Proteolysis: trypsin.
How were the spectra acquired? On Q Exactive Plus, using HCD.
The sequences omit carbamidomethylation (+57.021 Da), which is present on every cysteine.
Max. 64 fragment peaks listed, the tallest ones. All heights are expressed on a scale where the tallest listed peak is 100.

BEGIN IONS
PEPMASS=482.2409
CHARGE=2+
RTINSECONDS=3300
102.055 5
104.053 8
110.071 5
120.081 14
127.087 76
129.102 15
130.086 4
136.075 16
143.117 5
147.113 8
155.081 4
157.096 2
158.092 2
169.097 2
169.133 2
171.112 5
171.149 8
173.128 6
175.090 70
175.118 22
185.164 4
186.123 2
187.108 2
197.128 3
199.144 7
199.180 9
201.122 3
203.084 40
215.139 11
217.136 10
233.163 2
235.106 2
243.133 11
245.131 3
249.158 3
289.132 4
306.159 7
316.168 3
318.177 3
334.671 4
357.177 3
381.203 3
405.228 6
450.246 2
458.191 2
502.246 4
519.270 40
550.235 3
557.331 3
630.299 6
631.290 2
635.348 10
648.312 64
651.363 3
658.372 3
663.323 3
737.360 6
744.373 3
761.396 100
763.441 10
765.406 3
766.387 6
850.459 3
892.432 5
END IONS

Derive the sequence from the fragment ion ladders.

Charge 2+ and m/z 482.2409 put the neutral mass of the precursor at 962.467 Da.

Start at 19.018 (water plus a proton) and follow the y series from the C-terminus:
y1 175.118: +156.100 = R
y2 306.159: +131.041 = M
y3 405.228: +99.069 = V
y4 519.270: +114.042 = N
y5 648.312: +129.042 = E
y6 761.396: +113.084 = L/I
y7 892.432: +131.036 = M
Beyond the last y ion, up to the whole peptide (MH+): 71.04 = A

From a start of one proton (1.007), the b ions read from the N-terminal end:
b2 203.084: +202.077 = possibly A + M, or D + S, or T + T
b3 316.168: +113.084 = L/I

AMLENVMR is the matched peptide, and its calculated mass is 962.468 Da. These steps cannot tell L from I.

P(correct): 0.99
Interpreted peaks: [(102.055, "imm. E"), (104.053, "imm. M"), (158.092, "y1-NH3+"), (175.090, "a2+"), (175.118, "y1+"), (203.084, "b2+"), (215.139, "int LE-CO"), (217.136, "int ML-CO"), (243.133, "int LE"), (245.131, "int ML"), (289.132, "y2-NH3+"), (306.159, "y2+"), (316.168, "b3+"), (357.177, "int LEN"), (381.203, "y6++"), (405.228, "y3+"), (502.246, "y4-NH3+"), (519.270, "y4+"), (630.299, "y5-H2O+"), (631.290, "y5-NH3+"), (648.312, "y5+"), (744.373, "y6-NH3+"), (761.396, "y6+"), (892.432, "y7+")]